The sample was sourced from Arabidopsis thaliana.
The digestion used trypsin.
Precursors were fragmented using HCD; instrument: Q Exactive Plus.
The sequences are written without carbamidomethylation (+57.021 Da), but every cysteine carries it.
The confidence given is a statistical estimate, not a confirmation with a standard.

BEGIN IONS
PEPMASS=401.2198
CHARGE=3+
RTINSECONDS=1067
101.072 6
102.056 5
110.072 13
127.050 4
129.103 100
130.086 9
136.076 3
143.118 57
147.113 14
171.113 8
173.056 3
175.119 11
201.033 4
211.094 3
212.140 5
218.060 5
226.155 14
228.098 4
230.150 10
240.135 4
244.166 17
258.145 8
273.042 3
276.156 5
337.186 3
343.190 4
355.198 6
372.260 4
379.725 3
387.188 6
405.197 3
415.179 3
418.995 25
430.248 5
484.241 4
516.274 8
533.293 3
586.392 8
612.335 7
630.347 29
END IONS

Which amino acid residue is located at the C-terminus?
K = lysine.

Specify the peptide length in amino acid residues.
11 residues.

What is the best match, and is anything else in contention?
  AVGDTKPKEEK (firm)

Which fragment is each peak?
mz,ion
147.113,y1
276.156,y2
405.197,y3
533.293,y4
630.347,y5
379.725,y6^2
430.248,y7^2
516.274,y9^2
171.113,b2
129.103,y1-18
130.086,y1-17
258.145,y2-18
387.188,y3-18
612.335,y5-18
143.118,a2
337.186,internal PKE-18
355.198,internal PKE
484.241,internal PKEE
102.056,imm E

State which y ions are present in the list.
y1, y2, y3, y4, y5, y6, y7 and y9.

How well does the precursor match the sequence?
The calculated value is m/z 401.2189, and the resulting error is +2.1 ppm.